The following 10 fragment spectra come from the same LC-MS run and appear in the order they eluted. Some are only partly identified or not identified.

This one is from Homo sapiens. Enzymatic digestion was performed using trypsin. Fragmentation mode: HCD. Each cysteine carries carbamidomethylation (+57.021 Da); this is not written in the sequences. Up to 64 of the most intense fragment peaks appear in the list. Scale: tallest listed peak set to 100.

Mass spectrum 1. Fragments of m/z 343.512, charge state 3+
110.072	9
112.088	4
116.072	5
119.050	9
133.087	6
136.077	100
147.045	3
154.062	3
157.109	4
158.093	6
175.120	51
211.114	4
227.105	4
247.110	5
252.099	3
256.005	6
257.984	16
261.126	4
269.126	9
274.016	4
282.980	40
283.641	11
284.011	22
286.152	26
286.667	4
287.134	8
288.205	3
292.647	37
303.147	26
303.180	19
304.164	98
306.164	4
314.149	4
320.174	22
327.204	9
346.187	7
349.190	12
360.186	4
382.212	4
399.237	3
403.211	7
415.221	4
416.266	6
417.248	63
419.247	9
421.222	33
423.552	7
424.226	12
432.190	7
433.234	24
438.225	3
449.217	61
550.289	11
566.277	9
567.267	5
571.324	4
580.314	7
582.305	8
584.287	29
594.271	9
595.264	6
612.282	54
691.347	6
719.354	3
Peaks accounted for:
- y1, 175.120
- y2, 304.164
- y3, 417.248
- y4, 580.314
- y6++, 433.234
- b2, 320.174
- b3, 449.217
- b4, 612.282
- y1-H2O, 157.109
- y1-NH3, 158.093
- y2-H2O, 286.152
- y2-NH3, 287.134
- y3-H2O, 399.237
- y5-H2O, 691.347
- y6-H2O++, 424.226
- b2-NH3, 303.147
- b3-NH3, 432.190
- b4-H2O, 594.271
- a3, 421.222
- a4, 584.287
- imm(R-NH3), 112.088
- imm(Y), 136.077
Best match: YREYLQ[Deamidated]R 99%
Modified residues: deamidation on Q6; Residues the ladder does not order: none

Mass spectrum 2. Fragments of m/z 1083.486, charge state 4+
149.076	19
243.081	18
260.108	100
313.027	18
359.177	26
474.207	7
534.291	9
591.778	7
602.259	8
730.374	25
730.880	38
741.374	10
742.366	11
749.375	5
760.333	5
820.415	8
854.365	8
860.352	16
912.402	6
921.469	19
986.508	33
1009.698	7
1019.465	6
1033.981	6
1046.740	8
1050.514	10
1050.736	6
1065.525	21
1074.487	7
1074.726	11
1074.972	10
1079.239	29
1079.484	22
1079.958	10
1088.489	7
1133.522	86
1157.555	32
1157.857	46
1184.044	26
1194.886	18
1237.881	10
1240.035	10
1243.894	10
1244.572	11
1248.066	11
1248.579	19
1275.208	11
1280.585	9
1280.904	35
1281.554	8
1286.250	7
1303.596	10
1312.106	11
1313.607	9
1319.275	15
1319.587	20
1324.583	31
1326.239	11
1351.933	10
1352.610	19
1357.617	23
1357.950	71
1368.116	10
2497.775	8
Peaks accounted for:
- y5, 534.291
- y8, 820.415
- y9, 921.469
- y10, 1050.514
- y21++, 1133.522
- y22++, 1184.044
- y23++, 1248.066
- y24++, 1312.106
- y29+++, 1079.484
- y31+++, 1157.555
- y34+++, 1286.250
- y35+++, 1324.583
- y36+++, 1357.617
- b2, 260.108
- b3, 359.177
- b4, 474.207
- b5, 602.259
- b7, 860.352
- b14++, 854.365
- y24-NH3++, 1303.596
- b2-NH3, 243.081
- y36+++ M+1, 1357.950
Best match: MQVDQEEPHVEEQQQQTPAENKAESEEMETSQAGSKDK isolated at M+1 50%; or MQVDQEEPHVEEQQ[Deamidated]QQTPAENKAESEEMETSQAGSKDK 15%; or MQVDQEEPHVEEQ[Deamidated]QQQTPAENKAESEEMETSQAGSKDK 15%; or MQVDQEEPHVEEQQQ[Deamidated]QTPAENKAESEEMETSQAGSKDK 5%; or none of these 15%

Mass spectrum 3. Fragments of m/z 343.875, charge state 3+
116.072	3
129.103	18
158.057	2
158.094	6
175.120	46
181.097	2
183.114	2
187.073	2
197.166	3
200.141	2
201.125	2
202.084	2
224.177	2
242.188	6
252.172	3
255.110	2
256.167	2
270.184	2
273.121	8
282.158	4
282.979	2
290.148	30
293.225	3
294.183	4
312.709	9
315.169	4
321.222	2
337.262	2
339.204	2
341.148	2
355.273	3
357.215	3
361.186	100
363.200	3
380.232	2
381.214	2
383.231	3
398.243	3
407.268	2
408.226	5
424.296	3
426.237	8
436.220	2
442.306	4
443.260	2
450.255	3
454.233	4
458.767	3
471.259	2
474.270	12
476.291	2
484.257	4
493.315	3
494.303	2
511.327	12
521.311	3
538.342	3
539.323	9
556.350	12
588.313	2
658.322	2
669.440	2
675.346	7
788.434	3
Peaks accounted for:
- y1, 175.120
- y2, 290.148
- y3, 361.186
- y3++, 181.097
- y4, 474.270
- y5, 588.313
- y6, 675.346
- y7, 788.434
- y8++, 458.767
- b2, 242.188
- b3, 355.273
- b4, 442.306
- b5, 556.350
- b6, 669.440
- y1-NH3, 158.094
- y2-NH3, 273.121
- y6-NH3, 658.322
- y8-NH3++, 450.255
- b2-H2O, 224.177
- b3-H2O, 337.262
- b4-H2O, 424.296
- b5-H2O, 538.342
- b5-NH3, 539.323
- int. LS-H2O, 183.114
- int. AD, 187.073
- int. LS, 201.125
- int. SN, 202.084
- int. LSN, 315.169
Best match: LKLSNIADR 99%
Modified residues: none; Residues the ladder does not order: none

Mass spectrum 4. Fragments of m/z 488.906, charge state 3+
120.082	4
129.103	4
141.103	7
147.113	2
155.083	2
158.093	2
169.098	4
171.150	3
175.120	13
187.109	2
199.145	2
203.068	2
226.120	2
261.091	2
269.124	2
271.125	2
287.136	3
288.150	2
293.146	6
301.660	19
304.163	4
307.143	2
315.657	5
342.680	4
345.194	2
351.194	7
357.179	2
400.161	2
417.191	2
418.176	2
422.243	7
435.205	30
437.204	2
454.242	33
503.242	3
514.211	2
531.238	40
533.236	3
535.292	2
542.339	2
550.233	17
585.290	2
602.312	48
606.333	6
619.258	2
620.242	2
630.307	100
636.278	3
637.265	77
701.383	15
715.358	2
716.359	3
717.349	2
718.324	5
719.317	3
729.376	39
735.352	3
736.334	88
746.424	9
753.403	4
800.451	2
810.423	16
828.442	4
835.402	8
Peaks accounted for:
- y1, 175.120
- y2, 304.163
- y3, 435.205
- y4, 550.233
- y5, 637.265
- y6, 736.334
- y7, 835.402
- b2, 288.150
- b3, 417.191
- b4, 531.238
- b5, 630.307
- b5++, 315.657
- b6, 729.376
- b7, 828.442
- y1-NH3, 158.093
- y2-NH3, 287.136
- y3-NH3, 418.176
- y5-H2O, 619.258
- y5-NH3, 620.242
- y6-H2O, 718.324
- b2-NH3, 271.125
- b4-NH3, 514.211
- b5-NH3++, 307.143
- a4, 503.242
- a5, 602.312
- a6, 701.383
- a7, 800.451
- int. VS-H2O, 169.098
- int. VV-CO, 171.150
- int. VS, 187.109
- int. VV, 199.145
- int. SN[Deamidated], 203.068
- int. ME, 261.091
Best match: MRENVVVSN[Deamidated]MER 99%
Modified residues: deamidation on N9; Residues the ladder does not order: M1-R2

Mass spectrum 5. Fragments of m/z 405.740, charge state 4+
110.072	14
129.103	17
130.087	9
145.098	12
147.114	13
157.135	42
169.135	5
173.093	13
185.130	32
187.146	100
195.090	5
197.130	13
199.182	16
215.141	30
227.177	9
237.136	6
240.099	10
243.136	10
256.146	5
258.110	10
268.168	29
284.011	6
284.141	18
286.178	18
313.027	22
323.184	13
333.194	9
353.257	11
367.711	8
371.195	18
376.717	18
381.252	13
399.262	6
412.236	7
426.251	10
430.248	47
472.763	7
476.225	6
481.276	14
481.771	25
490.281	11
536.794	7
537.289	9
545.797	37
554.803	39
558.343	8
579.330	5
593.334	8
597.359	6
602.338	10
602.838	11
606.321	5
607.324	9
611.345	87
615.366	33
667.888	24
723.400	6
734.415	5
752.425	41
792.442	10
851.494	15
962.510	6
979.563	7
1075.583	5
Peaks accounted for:
- y1, 147.114
- y2, 333.194
- y3, 430.248
- y4, 558.343
- y5, 615.366
- y6, 752.425
- y6++, 376.717
- y7, 851.494
- y7++, 426.251
- y8, 979.563
- y8++, 490.281
- y9++, 554.803
- y10++, 611.345
- y11++, 667.888
- b2, 185.130
- b3, 286.178
- b4, 399.262
- y1-H2O, 129.103
- y1-NH3, 130.087
- y3-H2O, 412.236
- y8-NH3++, 481.771
- b3-H2O, 268.168
- b4-H2O, 381.252
- a2, 157.135
- int. AT-CO, 145.098
- int. AT, 173.093
- int. TL-CO, 187.146
- int. HG, 195.090
- int. TL-H2O, 197.130
- int. LL-CO, 199.182
- int. TL, 215.141
- int. LL, 227.177
- int. VH, 237.136
- int. LQ[Deamidated], 243.136
- int. PW-CO, 256.146
- int. Q[Deamidated]Q, 258.110
- int. PW, 284.141
- int. HGK, 323.184
- int. LQ[Deamidated]Q, 371.195
- imm(H), 110.072
Best match: IATLLQ[Deamidated]QVHGKPWK 95%
Modified residues: deamidation on Q6; Residues the ladder does not order: I1-A2

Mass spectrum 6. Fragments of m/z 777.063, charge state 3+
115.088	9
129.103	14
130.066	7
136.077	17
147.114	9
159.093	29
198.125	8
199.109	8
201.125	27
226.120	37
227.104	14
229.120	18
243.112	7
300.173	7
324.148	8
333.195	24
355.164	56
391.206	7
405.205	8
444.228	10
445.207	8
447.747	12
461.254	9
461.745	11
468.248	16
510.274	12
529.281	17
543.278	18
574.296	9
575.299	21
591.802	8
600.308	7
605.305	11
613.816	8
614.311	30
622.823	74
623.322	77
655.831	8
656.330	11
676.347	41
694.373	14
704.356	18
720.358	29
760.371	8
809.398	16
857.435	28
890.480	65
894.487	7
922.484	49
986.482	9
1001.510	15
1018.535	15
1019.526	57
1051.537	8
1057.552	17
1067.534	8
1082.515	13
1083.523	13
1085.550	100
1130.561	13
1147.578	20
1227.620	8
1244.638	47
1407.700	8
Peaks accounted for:
- y1, 147.114
- y2, 333.195
- y3, 461.254
- y4, 575.299
- y5, 676.347
- y7, 890.480
- y8, 1019.526
- y9, 1147.578
- y9++, 574.296
- y10, 1244.638
- y10++, 622.823
- y11, 1407.700
- y11++, 704.356
- b2, 229.120
- b5, 623.322
- b6, 809.398
- b6++, 405.205
- b7, 922.484
- b7++, 461.745
- b8, 1085.550
- b8++, 543.278
- b9++, 591.802
- b10++, 655.831
- b11++, 720.358
- y1-H2O, 129.103
- y3-NH3, 444.228
- y6-NH3, 760.371
- y8-H2O, 1001.510
- y9-NH3, 1130.561
- y10-NH3, 1227.620
- y10-H2O++, 613.816
- y10-NH3++, 614.311
- b4-H2O, 468.248
- b5-H2O, 605.305
- b8-H2O, 1067.534
- b17-NH3++, 1083.523
- a2, 201.125
- a7, 894.487
- a8, 1057.552
- int. PQ-CO, 198.125
- int. PQ, 226.120
- int. NQ, 243.112
- int. WL, 300.173
- int. HW, 324.148
- int. PQQ[Deamidated], 355.164
- int. TTNQ, 445.207
- imm(Y), 136.077
- imm(W), 159.093
- b10++ M+1, 656.330
Best match: VEKEHWLYPQQ[Deamidated]ITTNQWK 75%; or VEKEHWLYPQ[Deamidated]QITTNQWK 25%
The doubt is over which residue is modified.

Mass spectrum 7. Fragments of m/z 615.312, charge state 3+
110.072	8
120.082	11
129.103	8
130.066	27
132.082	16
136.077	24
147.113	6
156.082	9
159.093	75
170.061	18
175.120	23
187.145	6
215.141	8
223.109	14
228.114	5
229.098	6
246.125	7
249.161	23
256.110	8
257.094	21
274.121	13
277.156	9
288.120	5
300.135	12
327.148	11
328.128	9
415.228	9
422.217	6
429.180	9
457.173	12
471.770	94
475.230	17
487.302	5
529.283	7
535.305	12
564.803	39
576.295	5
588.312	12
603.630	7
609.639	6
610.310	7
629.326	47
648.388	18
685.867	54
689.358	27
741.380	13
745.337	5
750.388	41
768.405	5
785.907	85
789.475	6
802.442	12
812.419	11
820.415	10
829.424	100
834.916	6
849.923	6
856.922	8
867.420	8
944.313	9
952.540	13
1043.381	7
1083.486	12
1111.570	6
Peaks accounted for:
- y1, 175.120
- y4, 576.295
- y6++, 415.228
- y7++, 471.770
- y8++, 529.283
- y9++, 564.803
- y10++, 629.326
- y11++, 685.867
- y12++, 750.388
- y13++, 785.907
- y14++, 829.424
- b2, 274.121
- y6-NH3, 812.419
- y9-NH3, 1111.570
- y12-H2O++, 741.380
- y14-H2O++, 820.415
- b2-H2O, 256.110
- b3-H2O, 327.148
- a2, 246.125
- precursor-NH3+++, 609.639
- int. SAE, 288.120
- imm(W), 159.093
Best match: WSAELEADLPRSWQR 99%
Modified residues: none; Residues the ladder does not order: P10-R11, S12-Q14

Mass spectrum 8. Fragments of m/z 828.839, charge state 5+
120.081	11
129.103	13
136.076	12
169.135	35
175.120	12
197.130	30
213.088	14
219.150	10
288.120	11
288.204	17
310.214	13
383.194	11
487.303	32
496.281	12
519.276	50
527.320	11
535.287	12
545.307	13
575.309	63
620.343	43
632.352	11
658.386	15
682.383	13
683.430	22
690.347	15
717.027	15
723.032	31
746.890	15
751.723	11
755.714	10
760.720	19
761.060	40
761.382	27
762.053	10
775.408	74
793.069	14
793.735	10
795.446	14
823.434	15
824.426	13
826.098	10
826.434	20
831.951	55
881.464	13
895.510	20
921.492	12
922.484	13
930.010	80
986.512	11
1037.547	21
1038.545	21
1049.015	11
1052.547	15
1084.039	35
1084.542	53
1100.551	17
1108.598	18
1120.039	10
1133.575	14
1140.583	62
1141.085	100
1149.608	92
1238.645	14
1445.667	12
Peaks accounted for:
- y1, 175.120
- y2, 288.204
- y4, 545.307
- y5, 658.386
- y6, 795.446
- y8, 1052.547
- y9, 1149.608
- y9++, 575.309
- y11++, 682.383
- y12++, 746.890
- y13++, 775.408
- y14++, 831.951
- y15++, 881.464
- y16++, 930.010
- y16+++, 620.343
- b5, 632.352
- b18++, 1049.015
- b19++, 1084.542
- b20++, 1141.085
- b20+++, 761.060
- b22+++, 826.434
- y14-NH3++, 823.434
- y16-NH3++, 921.492
- int. PV-CO, 169.135
- int. PV, 197.130
- int. PD, 213.088
- int. GET, 288.120
- int. LPV, 310.214
- int. PVLGE, 496.281
- imm(F), 120.081
Best match: QKLFDTQHRVEKMPDGSVALPVLGETLPEQHLQELR isolated at M+1 85%; or none of these 15%
Modified residues: none; Residues the ladder does not order: Q1-D5, T6-V18, T26-L27, E29-Q30, Q33-E34

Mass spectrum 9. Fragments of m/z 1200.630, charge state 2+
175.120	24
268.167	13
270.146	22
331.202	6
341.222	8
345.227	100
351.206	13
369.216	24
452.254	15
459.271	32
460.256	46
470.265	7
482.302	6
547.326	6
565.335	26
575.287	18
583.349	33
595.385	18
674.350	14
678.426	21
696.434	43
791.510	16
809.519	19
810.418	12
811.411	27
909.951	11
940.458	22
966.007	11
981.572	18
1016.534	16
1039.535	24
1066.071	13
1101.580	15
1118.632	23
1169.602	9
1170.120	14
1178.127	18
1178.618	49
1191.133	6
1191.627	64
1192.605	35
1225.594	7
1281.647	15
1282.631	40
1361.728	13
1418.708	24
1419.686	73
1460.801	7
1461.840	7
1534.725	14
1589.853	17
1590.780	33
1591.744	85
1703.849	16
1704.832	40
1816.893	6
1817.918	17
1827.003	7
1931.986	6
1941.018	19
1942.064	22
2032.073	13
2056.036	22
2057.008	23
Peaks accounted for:
- y1, 175.120
- y3, 345.227
- y4, 460.256
- y5, 575.287
- y6, 674.350
- y7, 811.411
- y8, 940.458
- y9, 1039.535
- y10, 1225.594
- y11, 1282.631
- y12, 1419.686
- y13, 1534.725
- y14, 1591.744
- y15, 1704.832
- y16, 1817.918
- y17++, 966.007
- y18, 2032.073
- y18++, 1016.534
- y19++, 1066.071
- y20++, 1101.580
- b3, 270.146
- b4, 369.216
- b5, 470.265
- b6, 583.349
- b7, 696.434
- b8, 809.519
- b10, 981.572
- b11, 1118.632
- b13, 1361.728
- b14, 1460.801
- b15, 1589.853
- b18, 1941.018
- b19, 2056.036
- b4-H2O, 351.206
- b5-H2O, 452.254
- b6-H2O, 565.335
- b7-H2O, 678.426
- b8-H2O, 791.510
- a4, 341.222
- precursor-H2O++, 1191.627
- int. PAV, 268.167
- int. PAVTL, 482.302
- int. PAVTLL, 595.385
Best match: TPAVTLLLGDHGWVEHVDN[Deamidated]GIR 99%
Modified residues: deamidation on N19; Residues the ladder does not order: T1-P2, G20-I21

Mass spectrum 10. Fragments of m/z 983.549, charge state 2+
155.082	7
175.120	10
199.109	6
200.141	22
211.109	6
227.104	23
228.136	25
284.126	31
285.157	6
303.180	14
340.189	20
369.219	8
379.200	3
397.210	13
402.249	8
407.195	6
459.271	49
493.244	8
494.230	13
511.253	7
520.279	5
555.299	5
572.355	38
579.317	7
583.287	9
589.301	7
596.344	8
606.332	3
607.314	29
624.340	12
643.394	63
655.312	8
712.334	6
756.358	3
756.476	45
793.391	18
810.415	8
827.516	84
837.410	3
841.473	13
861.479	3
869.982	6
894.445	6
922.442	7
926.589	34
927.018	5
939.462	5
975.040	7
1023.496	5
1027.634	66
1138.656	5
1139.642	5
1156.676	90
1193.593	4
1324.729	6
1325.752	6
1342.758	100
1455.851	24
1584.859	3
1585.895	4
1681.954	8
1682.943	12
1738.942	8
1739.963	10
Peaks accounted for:
- y1, 175.120
- y2, 303.180
- y3, 402.249
- y4, 459.271
- y5, 572.355
- y6, 643.394
- y7, 756.476
- y8, 827.516
- y9, 926.589
- y10, 1027.634
- y11, 1156.676
- y12, 1342.758
- y13, 1455.851
- y15++, 841.473
- y16++, 869.982
- b2, 228.136
- b3, 285.157
- b5, 511.253
- b6, 624.340
- b7, 810.415
- b8, 939.462
- y11-H2O, 1138.656
- y11-NH3, 1139.642
- b2-NH3, 211.109
- b5-H2O, 493.244
- b5-NH3, 494.230
- b6-H2O, 606.332
- b6-NH3, 607.314
- b7-NH3, 793.391
- b8-NH3, 922.442
- b11-NH3, 1193.593
- a2, 200.141
- a6, 596.344
- precursor-NH3++, 975.040
- int. GP, 155.082
- int. PE-CO, 199.109
- int. PE, 227.104
- int. GPE, 284.126
- int. PEL, 340.189
- int. LGPE, 397.210
- int. PELWE, 655.312
- int. PELWET, 756.358
Best match: NLGPELWETVALALGVQR 99%
Modified residues: none; Residues the ladder does not order: N1-L2, P4-E5